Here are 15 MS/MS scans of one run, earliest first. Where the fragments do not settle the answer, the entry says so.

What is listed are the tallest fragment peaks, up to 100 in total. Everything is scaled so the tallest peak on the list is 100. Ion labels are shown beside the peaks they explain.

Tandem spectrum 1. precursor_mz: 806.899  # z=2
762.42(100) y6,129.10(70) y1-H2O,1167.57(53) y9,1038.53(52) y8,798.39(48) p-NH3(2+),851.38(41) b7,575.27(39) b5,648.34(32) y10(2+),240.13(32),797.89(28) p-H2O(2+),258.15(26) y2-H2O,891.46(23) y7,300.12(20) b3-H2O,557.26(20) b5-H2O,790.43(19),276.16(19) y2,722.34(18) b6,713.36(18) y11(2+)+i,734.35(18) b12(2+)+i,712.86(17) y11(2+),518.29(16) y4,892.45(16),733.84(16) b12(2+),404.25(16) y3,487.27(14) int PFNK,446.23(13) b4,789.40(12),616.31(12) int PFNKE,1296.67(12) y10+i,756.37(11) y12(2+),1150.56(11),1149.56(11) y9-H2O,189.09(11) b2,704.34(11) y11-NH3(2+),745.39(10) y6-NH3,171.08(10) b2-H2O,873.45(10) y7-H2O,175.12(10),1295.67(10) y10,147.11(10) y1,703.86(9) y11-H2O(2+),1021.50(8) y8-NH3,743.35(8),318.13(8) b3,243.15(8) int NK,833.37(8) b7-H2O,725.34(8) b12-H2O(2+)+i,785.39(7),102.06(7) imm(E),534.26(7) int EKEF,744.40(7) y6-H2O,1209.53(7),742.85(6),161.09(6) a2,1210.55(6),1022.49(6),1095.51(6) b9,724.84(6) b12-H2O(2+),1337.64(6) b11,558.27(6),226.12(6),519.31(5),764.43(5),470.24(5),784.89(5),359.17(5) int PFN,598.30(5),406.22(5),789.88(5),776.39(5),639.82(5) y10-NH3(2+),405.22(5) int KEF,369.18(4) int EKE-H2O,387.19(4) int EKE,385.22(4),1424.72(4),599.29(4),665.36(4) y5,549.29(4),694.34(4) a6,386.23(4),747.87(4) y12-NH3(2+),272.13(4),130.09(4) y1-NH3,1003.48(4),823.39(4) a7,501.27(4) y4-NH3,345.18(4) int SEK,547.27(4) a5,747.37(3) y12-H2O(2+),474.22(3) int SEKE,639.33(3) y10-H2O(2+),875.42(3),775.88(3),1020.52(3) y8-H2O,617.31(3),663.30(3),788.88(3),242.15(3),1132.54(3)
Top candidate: TSEKEFEPFNKEK
Estimated confidence: 0.99
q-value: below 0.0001
From protein: Anaerobic Ribonucleoside-triphosphate reductase (nrdD, Q6M0P2)

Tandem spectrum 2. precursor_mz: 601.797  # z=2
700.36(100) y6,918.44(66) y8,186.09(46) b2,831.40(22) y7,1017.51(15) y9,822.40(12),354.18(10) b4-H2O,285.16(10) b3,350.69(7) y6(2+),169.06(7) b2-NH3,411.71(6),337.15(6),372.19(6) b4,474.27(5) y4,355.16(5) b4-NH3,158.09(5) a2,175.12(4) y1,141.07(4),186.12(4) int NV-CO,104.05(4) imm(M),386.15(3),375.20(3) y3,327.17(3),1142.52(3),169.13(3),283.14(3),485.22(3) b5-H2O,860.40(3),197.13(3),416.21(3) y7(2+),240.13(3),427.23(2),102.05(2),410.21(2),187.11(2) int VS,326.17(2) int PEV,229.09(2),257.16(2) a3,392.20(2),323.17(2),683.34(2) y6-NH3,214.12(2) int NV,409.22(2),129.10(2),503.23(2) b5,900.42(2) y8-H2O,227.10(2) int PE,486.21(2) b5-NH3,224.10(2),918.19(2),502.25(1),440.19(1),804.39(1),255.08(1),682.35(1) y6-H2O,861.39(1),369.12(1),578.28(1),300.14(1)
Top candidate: ANVSMPEVAER
Estimated confidence: 0.99
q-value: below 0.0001
From protein: Phosphoenolpyruvate synthase (ppsA, Q6LY97)

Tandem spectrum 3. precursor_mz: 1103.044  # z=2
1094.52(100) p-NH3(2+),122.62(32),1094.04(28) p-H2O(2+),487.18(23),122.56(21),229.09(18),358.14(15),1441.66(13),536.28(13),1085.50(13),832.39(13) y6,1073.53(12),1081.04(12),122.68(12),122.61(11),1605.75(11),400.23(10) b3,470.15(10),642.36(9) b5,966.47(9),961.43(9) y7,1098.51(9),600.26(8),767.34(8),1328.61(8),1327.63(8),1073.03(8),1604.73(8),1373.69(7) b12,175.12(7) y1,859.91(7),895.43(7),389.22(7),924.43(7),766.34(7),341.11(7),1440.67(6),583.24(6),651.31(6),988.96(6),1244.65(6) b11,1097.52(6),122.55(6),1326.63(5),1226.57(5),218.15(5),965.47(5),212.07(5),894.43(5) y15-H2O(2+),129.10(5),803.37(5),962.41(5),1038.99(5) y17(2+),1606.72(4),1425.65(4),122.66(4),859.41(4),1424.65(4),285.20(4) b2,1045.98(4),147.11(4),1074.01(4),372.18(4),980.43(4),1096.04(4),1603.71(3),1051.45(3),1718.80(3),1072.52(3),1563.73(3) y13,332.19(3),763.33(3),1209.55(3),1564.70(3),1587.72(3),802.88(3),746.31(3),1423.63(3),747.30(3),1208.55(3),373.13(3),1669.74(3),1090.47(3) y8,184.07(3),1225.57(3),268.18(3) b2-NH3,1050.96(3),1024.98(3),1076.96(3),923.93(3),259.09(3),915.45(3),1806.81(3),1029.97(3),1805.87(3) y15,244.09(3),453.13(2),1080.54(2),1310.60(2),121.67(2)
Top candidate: KRDLETTASIEEHQFMNR
Estimated confidence: 0.90
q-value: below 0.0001
From protein: Adenylate kinase (adkA, Q6LYG0)
Likely interfering peptide: NNEELYNTQMAKDDFGNAK/2 at m/z 1101.50, with 147.11 (y1); 218.15 (y2); 229.09 (b2); 332.19 (y3); 358.14 (b3); 389.22 (y4); 487.18 (b4); 536.28 (y5); 600.26 (b5); 651.31 (y6); 763.33 (b6); 766.34 (y7); 965.47 (y9)

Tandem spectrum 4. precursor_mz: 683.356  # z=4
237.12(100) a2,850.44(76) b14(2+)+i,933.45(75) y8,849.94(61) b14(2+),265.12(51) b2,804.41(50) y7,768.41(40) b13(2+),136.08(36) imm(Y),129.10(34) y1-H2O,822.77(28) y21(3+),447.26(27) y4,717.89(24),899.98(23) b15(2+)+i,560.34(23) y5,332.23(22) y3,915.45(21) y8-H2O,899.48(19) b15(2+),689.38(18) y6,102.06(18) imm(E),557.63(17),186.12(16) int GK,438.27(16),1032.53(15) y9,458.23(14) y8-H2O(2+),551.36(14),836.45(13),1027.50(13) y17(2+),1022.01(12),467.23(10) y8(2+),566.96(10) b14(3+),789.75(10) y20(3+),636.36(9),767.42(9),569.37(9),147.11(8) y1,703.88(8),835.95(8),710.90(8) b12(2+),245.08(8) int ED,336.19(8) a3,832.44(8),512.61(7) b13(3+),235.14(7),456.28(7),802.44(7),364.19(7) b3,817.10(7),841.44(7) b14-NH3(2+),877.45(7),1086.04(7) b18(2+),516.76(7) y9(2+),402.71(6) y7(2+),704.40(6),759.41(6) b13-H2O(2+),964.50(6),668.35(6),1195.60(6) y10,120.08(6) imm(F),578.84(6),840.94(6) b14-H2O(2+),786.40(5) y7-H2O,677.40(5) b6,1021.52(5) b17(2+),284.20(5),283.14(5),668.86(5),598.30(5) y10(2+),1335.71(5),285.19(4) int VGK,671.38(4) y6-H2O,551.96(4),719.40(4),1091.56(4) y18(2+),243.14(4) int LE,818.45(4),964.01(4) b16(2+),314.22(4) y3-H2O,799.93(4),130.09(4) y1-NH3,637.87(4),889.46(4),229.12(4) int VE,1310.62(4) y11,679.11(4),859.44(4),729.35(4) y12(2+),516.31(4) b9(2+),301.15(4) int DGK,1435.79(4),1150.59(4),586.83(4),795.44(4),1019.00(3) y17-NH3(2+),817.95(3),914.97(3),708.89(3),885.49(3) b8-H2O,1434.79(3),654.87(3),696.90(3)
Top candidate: TYVGKKPEKLEFDYVEDEIDGKK
Estimated confidence: 0.99
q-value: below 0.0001
From protein: Archaeal glutamate synthase [NADPH] (gltB, Q6M137)

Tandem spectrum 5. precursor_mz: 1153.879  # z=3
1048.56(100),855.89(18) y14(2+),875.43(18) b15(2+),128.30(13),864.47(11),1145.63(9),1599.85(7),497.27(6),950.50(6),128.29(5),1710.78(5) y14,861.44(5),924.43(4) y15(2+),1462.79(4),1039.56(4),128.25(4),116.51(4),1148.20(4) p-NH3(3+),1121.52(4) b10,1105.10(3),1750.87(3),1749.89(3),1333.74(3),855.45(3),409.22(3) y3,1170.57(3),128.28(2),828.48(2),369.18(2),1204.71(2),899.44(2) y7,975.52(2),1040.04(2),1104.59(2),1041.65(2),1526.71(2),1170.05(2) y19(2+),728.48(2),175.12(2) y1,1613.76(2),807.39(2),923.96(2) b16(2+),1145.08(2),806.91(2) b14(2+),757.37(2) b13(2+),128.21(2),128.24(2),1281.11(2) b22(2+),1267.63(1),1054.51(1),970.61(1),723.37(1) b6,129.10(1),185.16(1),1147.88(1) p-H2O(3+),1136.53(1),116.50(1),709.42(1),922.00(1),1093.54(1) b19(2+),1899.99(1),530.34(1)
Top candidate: IMGHRQPGEDYKTVHPPLEEMDFVEDYAR
Estimated confidence: 0.90
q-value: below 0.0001
From protein: Methyl-coenzyme M reductase subunit gamma (mcrG, Q6LWZ6)
Likely interfering peptide: VIPVGDKHEEYALEVVNKLR/2 at m/z 1154.64, with 530.34 (y4); 709.42 (b7); 728.48 (y6); 970.61 (y8); 975.52 (b9); 1041.65 (y9); 1204.71 (y10); 1267.63 (b11); 1462.79 (y12); 1599.85 (y13)

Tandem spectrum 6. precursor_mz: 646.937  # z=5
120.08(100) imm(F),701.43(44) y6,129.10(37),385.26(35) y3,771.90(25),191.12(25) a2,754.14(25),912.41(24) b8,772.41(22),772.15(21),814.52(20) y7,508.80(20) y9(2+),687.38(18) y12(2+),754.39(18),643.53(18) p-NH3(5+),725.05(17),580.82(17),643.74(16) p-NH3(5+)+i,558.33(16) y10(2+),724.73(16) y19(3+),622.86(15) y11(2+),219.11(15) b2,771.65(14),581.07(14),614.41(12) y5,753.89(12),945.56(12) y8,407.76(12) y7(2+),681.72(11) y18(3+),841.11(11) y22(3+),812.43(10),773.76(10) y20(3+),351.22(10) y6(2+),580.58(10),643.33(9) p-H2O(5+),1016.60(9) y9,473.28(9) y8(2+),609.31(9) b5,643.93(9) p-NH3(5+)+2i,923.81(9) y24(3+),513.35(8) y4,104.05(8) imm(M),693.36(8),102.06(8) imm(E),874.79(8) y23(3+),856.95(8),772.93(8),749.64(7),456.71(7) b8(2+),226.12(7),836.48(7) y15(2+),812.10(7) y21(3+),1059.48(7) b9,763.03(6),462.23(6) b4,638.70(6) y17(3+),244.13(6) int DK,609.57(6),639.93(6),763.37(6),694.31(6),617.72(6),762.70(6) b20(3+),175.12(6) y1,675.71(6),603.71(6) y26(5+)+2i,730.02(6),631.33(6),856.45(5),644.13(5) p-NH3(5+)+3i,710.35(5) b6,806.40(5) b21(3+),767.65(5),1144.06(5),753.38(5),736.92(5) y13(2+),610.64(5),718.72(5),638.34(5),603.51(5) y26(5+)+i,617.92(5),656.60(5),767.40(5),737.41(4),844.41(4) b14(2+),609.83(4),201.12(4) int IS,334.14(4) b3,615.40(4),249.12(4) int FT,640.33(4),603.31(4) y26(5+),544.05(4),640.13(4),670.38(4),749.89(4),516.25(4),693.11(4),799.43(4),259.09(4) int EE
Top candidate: FADKFTSDFEENKKAVEEVAMISTKPLR
Estimated confidence: 0.99
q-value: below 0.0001
From protein: Small ribosomal subunit protein eS17 (rps17e, Q6LZP7)

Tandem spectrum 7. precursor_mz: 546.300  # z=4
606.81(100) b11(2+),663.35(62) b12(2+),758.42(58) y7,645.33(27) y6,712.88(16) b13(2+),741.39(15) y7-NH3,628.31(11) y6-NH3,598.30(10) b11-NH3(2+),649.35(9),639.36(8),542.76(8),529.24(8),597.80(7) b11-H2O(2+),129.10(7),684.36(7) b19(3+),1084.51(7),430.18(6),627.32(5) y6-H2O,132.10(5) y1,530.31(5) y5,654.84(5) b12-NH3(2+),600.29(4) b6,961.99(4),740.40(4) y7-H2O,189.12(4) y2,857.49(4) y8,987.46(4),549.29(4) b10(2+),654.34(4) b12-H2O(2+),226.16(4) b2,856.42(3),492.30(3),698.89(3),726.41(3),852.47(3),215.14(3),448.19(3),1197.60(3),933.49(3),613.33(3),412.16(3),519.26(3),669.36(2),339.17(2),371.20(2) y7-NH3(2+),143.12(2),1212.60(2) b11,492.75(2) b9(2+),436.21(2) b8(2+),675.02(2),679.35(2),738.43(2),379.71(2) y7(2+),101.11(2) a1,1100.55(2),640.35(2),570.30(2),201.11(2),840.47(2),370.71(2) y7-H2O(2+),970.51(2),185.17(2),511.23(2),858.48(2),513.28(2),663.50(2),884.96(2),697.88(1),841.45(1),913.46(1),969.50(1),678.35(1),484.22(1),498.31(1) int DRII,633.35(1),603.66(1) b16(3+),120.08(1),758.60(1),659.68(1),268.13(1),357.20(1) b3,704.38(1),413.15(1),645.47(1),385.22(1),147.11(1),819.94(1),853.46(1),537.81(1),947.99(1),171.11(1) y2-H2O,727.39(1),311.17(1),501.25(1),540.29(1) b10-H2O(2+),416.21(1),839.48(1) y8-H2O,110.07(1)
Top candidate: KPMGADDRIIDIVLDRANGL
Estimated confidence: 0.98
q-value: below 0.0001
From protein: Sirohydrochlorin cobaltochelatase (cbiX, P61819)

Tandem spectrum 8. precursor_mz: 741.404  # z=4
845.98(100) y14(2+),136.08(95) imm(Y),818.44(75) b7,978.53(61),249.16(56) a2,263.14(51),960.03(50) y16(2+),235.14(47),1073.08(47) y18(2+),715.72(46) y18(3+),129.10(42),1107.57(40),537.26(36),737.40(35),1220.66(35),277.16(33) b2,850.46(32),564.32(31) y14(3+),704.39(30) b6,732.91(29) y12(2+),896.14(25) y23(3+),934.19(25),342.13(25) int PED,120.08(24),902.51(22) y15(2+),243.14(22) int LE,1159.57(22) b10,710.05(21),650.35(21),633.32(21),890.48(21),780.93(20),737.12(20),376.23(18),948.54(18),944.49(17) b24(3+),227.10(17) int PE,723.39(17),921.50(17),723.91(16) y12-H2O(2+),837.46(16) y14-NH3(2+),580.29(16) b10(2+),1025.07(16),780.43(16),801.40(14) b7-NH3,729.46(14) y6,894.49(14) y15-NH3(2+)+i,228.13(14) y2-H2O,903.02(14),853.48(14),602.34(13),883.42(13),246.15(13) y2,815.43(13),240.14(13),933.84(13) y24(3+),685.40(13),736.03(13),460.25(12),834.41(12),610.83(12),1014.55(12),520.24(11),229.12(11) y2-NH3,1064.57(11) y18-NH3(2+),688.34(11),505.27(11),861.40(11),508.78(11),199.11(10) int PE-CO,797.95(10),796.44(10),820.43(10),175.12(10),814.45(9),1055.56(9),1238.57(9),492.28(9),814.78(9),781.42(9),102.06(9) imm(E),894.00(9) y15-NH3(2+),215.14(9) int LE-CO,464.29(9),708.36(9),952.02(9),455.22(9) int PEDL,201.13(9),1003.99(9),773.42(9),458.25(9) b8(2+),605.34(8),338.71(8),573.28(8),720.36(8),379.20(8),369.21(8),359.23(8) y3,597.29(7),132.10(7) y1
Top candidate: YLEKGLNPEDLPEHVEELKEKILNL
Estimated confidence: 0.99
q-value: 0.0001
From protein: Large ribosomal subunit protein uL18 (rpl18, Q6LXD4)
Likely interfering peptide: YVIEGALSIKDQF/2 at m/z 741.90, with 263.14 (b2); 376.23 (b3); 505.27 (b4); 633.32 (b6); 650.35 (y5); 850.46 (y7); 978.53 (y9); 1107.57 (y10); 1220.66 (y11)

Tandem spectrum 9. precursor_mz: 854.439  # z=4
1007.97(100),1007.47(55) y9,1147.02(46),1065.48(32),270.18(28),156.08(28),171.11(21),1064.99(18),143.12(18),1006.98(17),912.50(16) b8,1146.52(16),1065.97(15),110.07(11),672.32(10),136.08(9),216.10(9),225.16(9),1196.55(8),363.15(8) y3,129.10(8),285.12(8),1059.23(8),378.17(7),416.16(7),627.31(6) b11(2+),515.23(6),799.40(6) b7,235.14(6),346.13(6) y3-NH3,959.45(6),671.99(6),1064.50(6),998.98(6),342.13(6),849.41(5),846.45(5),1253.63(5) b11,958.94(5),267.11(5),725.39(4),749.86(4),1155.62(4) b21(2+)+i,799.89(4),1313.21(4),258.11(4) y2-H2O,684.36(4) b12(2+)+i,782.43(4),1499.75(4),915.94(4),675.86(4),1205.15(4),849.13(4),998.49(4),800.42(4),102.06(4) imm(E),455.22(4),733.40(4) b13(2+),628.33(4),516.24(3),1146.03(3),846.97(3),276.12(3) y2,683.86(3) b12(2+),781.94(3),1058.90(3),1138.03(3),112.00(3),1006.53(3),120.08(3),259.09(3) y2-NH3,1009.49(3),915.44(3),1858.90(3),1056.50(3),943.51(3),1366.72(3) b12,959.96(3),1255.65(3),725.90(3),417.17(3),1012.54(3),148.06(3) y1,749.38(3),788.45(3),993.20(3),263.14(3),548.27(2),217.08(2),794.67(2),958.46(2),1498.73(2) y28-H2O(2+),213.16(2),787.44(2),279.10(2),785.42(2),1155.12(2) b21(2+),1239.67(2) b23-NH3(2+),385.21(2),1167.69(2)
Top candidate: IMRPDVSLPDEIVISSGEIKEVSEISEVSQE
Estimated confidence: 0.90
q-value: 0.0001
From protein: Small ribosomal subunit protein uS3 (rps3, Q6LXE7)

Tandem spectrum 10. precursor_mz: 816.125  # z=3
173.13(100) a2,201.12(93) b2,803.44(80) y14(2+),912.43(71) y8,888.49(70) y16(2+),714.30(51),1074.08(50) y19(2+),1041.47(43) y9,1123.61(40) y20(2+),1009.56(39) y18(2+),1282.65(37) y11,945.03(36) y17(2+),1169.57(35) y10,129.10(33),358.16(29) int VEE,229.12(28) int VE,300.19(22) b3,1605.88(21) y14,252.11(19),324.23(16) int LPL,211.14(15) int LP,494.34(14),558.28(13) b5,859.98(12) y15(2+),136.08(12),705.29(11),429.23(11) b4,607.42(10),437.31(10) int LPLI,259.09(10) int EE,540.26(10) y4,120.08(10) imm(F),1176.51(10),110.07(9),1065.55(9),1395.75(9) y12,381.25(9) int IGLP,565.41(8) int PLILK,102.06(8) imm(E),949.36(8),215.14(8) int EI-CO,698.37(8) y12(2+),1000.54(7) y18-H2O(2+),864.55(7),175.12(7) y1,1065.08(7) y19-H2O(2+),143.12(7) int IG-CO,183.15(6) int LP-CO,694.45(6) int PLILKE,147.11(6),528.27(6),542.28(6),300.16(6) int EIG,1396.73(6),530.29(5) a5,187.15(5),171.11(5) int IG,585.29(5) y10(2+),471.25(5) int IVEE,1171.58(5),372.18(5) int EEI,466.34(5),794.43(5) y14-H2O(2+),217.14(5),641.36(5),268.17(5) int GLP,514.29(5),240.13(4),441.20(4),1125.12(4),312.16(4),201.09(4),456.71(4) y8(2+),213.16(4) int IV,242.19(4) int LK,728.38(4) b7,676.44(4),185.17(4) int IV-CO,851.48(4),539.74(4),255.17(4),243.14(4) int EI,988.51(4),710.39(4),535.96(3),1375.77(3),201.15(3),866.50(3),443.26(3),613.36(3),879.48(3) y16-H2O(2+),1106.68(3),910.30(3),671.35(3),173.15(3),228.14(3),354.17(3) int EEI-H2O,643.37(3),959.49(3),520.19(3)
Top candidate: SIVEEIGLPLILKEPSTSFSMR
Estimated confidence: 0.45
Could also be: SIVEELGLPLILKEPSTSFSMR, 0.45
These differ only by I and L, which have the same mass.

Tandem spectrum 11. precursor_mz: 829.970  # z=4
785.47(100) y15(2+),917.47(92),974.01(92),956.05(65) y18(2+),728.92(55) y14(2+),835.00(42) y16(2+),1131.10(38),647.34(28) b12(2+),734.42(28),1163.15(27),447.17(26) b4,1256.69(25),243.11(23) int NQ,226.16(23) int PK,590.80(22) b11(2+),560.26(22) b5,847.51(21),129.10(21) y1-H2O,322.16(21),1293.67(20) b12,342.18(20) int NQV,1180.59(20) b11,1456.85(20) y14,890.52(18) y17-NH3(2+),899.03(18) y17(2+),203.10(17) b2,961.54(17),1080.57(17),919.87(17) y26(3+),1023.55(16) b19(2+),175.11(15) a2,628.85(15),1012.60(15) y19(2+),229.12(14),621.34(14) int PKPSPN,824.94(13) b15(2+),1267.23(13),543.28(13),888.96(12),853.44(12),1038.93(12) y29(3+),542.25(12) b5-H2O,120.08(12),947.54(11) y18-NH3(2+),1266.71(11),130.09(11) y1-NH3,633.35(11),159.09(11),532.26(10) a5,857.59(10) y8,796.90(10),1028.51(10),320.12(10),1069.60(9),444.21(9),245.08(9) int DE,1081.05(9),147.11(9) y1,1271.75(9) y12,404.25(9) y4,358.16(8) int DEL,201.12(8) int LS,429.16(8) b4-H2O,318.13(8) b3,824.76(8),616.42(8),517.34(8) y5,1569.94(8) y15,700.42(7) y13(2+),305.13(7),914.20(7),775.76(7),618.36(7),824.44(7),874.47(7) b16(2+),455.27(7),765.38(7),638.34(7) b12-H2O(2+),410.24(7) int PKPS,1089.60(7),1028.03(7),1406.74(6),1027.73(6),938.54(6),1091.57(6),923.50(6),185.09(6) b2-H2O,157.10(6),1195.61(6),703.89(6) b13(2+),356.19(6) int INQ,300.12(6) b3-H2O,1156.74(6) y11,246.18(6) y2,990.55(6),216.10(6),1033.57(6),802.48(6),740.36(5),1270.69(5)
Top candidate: TTDELPKPSPNLINQVIGQDEAVKIVLSAVK
Estimated confidence: 0.99
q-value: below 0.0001
From protein: Archaeal Lon protease (lon, Q6LY07)

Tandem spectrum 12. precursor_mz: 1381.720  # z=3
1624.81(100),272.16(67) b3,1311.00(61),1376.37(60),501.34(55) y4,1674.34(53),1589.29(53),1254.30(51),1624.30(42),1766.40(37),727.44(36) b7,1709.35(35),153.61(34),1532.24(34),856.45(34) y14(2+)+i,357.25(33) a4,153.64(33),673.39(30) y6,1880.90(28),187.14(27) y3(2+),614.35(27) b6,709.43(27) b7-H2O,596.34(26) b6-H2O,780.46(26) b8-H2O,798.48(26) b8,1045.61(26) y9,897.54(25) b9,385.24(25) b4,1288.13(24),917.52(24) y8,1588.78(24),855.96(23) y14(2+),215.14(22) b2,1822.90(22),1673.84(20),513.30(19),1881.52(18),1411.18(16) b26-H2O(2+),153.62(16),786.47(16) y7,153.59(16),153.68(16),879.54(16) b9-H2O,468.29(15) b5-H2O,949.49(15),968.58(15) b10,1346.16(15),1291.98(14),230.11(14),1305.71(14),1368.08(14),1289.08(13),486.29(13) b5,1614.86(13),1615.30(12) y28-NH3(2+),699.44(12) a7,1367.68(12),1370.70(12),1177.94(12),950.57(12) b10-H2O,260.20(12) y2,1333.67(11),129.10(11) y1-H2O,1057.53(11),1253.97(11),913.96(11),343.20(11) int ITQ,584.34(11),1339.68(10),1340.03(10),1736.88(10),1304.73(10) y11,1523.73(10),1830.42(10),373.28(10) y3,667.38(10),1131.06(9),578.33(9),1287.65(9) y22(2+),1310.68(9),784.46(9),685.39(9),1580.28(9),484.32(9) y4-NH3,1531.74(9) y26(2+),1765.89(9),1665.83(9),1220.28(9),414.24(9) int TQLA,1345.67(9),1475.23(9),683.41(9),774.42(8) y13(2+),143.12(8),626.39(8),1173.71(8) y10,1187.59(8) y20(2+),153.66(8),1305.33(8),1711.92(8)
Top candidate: TLGITQLAVAINKMDTVNFSEADYNEMKKMLGDQLLK
Estimated confidence: 0.99
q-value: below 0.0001
From protein: Elongation factor 1-alpha (tuf, Q6LXI1)

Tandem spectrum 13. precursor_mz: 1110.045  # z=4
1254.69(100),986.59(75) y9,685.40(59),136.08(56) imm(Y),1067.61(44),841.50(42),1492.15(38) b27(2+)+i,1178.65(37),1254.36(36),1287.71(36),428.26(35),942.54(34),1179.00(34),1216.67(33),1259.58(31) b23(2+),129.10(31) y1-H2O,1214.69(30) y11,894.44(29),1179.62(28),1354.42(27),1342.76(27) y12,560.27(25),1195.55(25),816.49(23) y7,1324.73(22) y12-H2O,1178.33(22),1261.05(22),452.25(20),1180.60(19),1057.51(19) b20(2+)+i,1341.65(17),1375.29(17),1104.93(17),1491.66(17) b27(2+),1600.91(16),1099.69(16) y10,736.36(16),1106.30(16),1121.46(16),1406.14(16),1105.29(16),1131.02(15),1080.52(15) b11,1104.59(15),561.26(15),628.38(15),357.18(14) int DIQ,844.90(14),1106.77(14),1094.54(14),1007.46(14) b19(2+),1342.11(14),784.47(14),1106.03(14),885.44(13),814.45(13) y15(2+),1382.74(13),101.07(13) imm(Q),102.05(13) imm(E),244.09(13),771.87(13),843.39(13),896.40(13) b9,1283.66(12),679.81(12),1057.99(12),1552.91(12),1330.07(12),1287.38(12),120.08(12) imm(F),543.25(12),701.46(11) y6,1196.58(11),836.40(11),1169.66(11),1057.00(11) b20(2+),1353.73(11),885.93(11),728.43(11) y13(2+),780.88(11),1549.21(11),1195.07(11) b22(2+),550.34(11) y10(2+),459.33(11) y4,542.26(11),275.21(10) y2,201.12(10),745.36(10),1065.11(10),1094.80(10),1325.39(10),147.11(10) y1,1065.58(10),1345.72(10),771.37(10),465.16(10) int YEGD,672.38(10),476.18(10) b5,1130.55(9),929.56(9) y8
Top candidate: ASAMDPSHVALVSM(ox)EMPKDVFEEYEGDIQDIGIDLEALKK
Estimated confidence: 0.55
Could also be: ASAMDPSHVALVSMEM(ox)PKDVFEEYEGDIQDIGIDLEALKK, 0.35
Same sequence; the site is what is uncertain.
From protein: DNA polymerase sliding clamp (pcn, Q6LWJ8)

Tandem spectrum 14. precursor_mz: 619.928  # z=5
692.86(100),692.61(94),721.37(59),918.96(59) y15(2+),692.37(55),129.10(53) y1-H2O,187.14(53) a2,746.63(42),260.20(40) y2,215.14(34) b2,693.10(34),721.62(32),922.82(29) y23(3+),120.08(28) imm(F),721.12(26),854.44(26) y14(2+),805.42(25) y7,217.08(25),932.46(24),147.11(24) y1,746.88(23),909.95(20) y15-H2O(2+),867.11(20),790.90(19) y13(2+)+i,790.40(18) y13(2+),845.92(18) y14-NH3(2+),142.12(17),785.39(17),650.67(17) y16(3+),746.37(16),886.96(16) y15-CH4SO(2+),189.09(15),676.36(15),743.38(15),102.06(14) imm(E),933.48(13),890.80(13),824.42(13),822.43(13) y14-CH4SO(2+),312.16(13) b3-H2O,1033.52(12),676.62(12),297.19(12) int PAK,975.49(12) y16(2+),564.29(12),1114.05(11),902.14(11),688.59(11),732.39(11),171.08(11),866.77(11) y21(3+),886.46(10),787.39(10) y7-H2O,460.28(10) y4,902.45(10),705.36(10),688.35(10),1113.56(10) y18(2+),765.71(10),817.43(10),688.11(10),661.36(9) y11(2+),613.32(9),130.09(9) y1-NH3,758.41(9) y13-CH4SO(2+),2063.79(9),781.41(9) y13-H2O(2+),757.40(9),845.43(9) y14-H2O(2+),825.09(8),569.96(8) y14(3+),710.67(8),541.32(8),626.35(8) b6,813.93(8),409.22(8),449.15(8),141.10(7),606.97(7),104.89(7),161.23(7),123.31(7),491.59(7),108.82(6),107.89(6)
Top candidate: ITDPAKLMEFIEQEEKM(ox)LKDMVAEIK
Estimated confidence: 0.90
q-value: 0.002

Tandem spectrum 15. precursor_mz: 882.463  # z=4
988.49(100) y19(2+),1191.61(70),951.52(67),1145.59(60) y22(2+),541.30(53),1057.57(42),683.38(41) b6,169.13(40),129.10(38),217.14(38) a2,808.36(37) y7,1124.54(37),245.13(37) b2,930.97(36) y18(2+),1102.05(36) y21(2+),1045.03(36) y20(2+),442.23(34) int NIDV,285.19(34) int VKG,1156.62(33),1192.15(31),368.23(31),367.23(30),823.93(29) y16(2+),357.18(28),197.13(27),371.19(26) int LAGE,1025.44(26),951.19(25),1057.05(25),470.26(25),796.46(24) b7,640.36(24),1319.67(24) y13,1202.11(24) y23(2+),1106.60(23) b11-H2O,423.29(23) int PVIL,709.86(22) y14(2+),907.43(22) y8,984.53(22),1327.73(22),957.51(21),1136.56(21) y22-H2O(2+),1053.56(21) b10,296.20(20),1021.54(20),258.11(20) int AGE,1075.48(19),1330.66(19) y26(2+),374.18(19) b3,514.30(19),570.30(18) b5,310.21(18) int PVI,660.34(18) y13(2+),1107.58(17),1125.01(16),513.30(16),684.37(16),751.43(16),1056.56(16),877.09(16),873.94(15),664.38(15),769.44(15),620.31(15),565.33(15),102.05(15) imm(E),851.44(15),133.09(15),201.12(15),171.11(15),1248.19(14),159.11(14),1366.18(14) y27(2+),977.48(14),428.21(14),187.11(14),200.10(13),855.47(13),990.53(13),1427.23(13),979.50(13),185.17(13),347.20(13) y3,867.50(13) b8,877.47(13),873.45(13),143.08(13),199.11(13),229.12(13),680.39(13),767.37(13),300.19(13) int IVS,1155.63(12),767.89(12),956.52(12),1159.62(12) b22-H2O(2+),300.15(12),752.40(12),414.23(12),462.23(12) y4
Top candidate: LMEPVILAGEALSNIDVDIDVKGGGIVSQMDATR
Estimated confidence: 0.99
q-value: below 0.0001
From protein: Small ribosomal subunit protein uS9 (rps9, Q6LXM5)

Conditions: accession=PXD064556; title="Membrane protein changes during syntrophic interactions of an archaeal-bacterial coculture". Organisms in this study: Nitratidesulfovibrio vulgaris str. Hildenborough and Methanococcus maripaludis S2. Digestion of the proteins employed trypsin. Note that the data were acquired on Orbitrap Exploris 480 with HCD fragmentation.